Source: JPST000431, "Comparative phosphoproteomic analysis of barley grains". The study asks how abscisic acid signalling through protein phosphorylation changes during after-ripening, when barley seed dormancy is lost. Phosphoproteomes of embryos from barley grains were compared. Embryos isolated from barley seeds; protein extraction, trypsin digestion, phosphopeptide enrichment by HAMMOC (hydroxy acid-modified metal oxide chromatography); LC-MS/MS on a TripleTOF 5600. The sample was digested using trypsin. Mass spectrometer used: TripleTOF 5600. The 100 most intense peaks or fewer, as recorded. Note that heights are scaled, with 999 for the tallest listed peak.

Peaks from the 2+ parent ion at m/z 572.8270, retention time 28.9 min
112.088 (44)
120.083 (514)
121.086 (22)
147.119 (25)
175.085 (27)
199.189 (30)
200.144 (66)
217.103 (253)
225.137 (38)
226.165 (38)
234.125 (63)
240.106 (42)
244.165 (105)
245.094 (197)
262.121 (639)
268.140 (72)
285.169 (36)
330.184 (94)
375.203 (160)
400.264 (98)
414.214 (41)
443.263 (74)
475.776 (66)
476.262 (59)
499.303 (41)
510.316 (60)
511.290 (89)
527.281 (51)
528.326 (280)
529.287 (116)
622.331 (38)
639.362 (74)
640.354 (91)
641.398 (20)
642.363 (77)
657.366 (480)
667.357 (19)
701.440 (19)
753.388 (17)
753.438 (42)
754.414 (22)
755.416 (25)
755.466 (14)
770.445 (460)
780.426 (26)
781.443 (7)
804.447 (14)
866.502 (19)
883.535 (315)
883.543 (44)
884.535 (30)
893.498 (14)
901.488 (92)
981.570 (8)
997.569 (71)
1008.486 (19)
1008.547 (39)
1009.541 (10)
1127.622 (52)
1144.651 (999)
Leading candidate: FNILNLWPK
Estimated confidence: 99%
Alternative assignments: none found
Chemical formula: C57H85N13O12
Theoretical neutral mass: 1143.6441 Da
Precursor mass error: -4.0 ppm
Explained intensity: 62%
Cleavages seen: 5 of 8
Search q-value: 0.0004
Residues whose order the peaks leave open: N5-W7, P8-K9
Fragment assignments: 244.165 [y2], 657.366 [y5], 770.445 [y6], 883.543 [y7], 997.569 [y8], 499.303 [y8++], 262.121 [b2], 375.203 [b3], 901.488 [b7], 640.354 [y5-NH3], 753.438 [y6-NH3], 866.502 [y7-NH3], 245.094 [b2-NH3], 234.125 [a2], 1144.651 [p], 414.214 [NLW internal], 120.083 [immonium F], 121.086 [immonium F 13C]